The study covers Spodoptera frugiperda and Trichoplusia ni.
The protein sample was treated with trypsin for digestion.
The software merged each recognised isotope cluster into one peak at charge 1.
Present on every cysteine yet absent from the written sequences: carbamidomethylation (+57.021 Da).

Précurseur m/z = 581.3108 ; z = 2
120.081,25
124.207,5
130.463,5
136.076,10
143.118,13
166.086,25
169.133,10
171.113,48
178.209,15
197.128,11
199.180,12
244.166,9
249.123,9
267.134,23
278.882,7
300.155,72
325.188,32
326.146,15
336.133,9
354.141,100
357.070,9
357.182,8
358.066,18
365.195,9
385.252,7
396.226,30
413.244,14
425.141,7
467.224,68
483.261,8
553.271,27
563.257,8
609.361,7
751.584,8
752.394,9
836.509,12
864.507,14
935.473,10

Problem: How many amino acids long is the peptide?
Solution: The peptide is 11 residues long.

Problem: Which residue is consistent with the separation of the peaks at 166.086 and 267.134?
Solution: The match is threonine (T): gap 101.048, residue mass 101.048.

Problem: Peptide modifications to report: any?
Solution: None to report.

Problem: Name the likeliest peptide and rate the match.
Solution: VAEIPVQASTF
Conf.: 99%

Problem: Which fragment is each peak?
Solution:
166.086 y1
267.134 y2
171.113 b2
300.155 b3
413.244 b4
609.361 b6
249.123 y2-H2O
143.118 a2
325.188 internal PVQ
396.226 internal PVQA
120.081 immonium F

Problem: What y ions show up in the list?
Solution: y1 and y2.